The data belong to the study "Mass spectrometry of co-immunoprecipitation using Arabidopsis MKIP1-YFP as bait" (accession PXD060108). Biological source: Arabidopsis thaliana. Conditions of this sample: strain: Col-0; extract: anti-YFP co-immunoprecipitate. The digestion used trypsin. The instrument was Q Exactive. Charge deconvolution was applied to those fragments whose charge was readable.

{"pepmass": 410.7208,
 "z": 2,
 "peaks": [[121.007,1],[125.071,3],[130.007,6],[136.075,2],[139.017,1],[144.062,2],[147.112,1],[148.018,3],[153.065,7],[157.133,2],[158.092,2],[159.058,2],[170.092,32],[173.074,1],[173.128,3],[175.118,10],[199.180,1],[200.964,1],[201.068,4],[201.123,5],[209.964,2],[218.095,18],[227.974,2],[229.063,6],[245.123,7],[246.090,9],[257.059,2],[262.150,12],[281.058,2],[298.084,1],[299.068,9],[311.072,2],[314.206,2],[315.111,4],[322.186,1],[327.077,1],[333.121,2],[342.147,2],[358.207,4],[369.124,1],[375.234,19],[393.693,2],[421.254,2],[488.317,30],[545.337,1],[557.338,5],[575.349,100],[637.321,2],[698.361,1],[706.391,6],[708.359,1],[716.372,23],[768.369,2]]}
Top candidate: NMSLISR 99%
PTMs: none; Monoisotopic mass: 819.4273 Da; Mass error: -0.3 ppm; Matched intensity: 65%; Bonds covered: 6 of 6; Observed mass: 819.427 Da
Fragment assignments:
175.118,y1
262.150,y2
375.234,y3
488.317,y4
575.349,y5
706.391,y6
246.090,b2
333.121,b3
158.092,y1-17
245.123,y2-17
358.207,y3-17
557.338,y5-18
229.063,b2-17
315.111,b3-18
218.095,a2
173.128,int(SL-28)
201.123,int(SL)
314.206,int(SLI)